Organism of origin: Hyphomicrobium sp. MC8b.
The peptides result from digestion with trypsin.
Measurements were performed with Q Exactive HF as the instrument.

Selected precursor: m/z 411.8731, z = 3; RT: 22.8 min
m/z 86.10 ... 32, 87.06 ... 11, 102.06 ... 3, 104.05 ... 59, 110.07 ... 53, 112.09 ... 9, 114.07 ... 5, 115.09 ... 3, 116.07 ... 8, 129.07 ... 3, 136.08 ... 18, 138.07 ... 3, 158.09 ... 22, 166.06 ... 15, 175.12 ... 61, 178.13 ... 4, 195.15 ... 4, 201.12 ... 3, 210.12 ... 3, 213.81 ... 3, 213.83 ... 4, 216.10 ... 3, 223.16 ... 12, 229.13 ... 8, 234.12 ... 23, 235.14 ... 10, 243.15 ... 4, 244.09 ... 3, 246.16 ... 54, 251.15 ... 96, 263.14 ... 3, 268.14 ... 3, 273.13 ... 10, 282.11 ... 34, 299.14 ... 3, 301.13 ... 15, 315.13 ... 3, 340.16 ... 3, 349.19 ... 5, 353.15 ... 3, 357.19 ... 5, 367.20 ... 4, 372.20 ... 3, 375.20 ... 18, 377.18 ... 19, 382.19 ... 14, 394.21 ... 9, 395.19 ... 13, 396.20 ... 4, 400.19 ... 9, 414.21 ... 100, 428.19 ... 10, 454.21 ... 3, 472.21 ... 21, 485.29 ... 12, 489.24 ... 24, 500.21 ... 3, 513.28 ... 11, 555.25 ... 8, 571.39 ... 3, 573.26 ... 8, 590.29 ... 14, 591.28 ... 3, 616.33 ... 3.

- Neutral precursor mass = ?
  The calculation (m/z − 1.00728) × 3 returns 1232.597 Da.

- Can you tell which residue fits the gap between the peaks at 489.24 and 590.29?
  A difference of 101.05 is observed; it matches threonine (T), residue mass 101.05.

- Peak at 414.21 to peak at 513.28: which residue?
  They sit 99.07 apart, and that matches valine (V) (residue mass 99.07).

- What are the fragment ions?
  175.12 [y(1)], 246.16 [y(2)], 375.20 [y(3)], 489.24 [y(4)], 590.29 [y(5)], 251.15 [b(2)], 414.21 [b(3)], 513.28 [b(4)], 158.09 [y(1)-17], 229.13 [y(2)-17], 357.19 [y(3)-18], 472.21 [y(4)-17], 573.26 [y(5)-17], 396.20 [b(3)-18], 223.16 [a(2)], 485.29 [a(4)], 216.10 [TN internal], 235.14 [YV-28 internal], 244.09 [NE internal], 263.14 [YV internal], 273.13 [HY-28 internal], 301.13 [HY internal], 315.13 [NEA internal], 400.19 [HYV internal], 86.10 [L/I immonium], 87.06 [N immonium], 102.06 [E immonium], 104.05 [M immonium], 110.07 [H immonium], 112.09 [R-17 immonium], 136.08 [Y immonium]

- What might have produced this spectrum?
  1. LHYVMTNEAR (99%)

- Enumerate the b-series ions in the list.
  b2, b3 and b4.

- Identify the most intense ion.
  m/z 414.21 is identified as b(3), representing the first 3 residues (LHY), charge 1+.

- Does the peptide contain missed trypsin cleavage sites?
  None present.